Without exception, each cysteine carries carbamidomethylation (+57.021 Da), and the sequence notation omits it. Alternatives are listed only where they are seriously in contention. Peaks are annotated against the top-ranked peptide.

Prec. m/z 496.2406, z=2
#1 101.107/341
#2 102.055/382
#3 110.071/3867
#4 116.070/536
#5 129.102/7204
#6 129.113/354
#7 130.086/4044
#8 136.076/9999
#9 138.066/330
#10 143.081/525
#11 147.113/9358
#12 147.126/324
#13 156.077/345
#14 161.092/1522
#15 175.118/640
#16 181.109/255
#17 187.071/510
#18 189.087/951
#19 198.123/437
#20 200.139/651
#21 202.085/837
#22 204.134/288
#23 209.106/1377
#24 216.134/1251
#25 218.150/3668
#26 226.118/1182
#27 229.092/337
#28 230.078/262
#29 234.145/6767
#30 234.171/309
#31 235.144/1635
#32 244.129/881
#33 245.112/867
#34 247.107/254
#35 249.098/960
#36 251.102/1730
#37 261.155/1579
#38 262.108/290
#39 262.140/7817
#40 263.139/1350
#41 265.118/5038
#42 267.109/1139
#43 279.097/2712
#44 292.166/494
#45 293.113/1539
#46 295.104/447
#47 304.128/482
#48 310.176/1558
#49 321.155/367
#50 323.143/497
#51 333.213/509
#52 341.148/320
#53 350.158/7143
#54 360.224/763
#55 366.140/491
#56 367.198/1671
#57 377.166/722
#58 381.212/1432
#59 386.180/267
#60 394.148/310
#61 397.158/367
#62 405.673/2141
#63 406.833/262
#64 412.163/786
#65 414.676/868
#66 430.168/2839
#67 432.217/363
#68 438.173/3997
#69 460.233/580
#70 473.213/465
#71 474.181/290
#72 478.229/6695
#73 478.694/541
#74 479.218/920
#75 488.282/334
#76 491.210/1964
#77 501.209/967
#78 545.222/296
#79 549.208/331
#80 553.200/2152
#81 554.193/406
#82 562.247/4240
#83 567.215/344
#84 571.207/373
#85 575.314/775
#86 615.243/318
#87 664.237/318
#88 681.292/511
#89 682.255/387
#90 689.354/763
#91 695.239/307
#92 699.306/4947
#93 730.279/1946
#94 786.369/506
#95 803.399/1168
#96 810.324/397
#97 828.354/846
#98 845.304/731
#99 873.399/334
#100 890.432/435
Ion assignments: immonium K (101.107), y1-H2O (129.102), y1-NH3 (130.086), y1 (147.113), a2 (161.092), b2 (189.087), y2-NH3 (244.129), y2 (261.155), y3 (360.224), y4 (488.282), y5 (575.314), y6 (689.354), y7-NH3 (786.369), y7 (803.399), b8-NH3 (828.354), y8-NH3 (873.399), y8 (890.432)
Best candidate: TSNNSQVNK - 90%
Precursor error: -6.4 ppm
Explained intensity: 21%
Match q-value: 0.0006
Precursor neutral mass: 990.467 Da
Order taken from the database: none
Probable second peptide in the scan: YEHANDDK (2+), giving y2 (262.140), b2 (293.113), y3 (377.166), b3 (430.168), y4 (491.210), b4 (501.209), y5 (562.247), y6 (699.306), b6 (730.279), b7 (845.304)

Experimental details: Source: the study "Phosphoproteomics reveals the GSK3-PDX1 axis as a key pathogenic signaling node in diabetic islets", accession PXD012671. Species in the dataset: Homo sapiens and Mus musculus. Experimental condition: material: pancreatic islets. Peptides were produced with trypsin as the protease. Fragmentation was carried out by HCD, with Q Exactive as the instrument.